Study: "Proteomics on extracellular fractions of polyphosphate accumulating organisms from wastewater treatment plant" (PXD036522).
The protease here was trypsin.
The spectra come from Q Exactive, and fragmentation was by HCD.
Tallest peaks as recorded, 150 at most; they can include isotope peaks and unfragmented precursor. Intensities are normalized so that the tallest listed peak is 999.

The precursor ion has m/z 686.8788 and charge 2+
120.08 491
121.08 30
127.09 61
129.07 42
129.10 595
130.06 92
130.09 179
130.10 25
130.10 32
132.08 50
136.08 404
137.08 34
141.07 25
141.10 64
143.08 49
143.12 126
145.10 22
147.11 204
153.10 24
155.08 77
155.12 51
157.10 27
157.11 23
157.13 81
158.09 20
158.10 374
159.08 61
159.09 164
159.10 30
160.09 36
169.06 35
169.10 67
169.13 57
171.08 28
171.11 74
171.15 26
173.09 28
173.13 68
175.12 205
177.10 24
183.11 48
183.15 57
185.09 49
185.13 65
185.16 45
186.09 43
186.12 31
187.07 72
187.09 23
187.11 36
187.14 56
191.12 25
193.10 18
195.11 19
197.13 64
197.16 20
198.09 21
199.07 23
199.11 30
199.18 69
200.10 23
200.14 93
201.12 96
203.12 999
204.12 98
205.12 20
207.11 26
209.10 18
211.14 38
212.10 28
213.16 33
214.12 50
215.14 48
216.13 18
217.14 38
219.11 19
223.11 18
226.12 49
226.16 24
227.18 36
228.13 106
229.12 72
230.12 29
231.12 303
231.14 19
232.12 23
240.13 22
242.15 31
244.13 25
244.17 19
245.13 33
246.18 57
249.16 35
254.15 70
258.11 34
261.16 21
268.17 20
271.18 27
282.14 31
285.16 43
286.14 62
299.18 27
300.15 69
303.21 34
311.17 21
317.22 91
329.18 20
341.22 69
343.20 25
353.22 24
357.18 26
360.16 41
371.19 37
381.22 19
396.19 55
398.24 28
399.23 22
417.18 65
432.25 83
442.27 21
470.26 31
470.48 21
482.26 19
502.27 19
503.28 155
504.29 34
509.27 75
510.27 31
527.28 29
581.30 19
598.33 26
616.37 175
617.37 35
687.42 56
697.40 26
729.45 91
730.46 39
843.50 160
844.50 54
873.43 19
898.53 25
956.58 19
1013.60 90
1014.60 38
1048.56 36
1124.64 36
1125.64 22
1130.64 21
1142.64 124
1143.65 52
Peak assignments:
ion	m/z
y1-H2O	129.10
y1-NH3	130.09
y1	147.11
a2	203.12
a2 isotope	204.12
b2	231.12
b2 isotope	232.12
y2	246.18
int ADA	258.11
int EGI-H2O	282.14
int GIN	285.16
int VEG	286.14
int EGI	300.15
y3	317.22
int INI	341.22
int ADAV	357.18
b3	360.16
int LADA	371.19
int GINI	398.24
b4	417.18
y4	432.25
y5	503.28
y5 isotope	504.29
y6	616.37
y6 isotope	617.37
y7	729.45
y7 isotope	730.46
y8	843.50
y8 isotope	844.50
y9	956.58
y10	1013.60
y10 isotope	1014.60
y11-H2O	1124.64
y11-H2O isotope	1125.64
y11	1142.64
y11 isotope	1143.65
Proposed sequence: MVEGINILADAVK - confident
Modified residues: none | Formula: C60H105N15O19S | Precursor error: -0.1 ppm | Cleavages seen: 11 of 12 | Observed mass: 1371.743 Da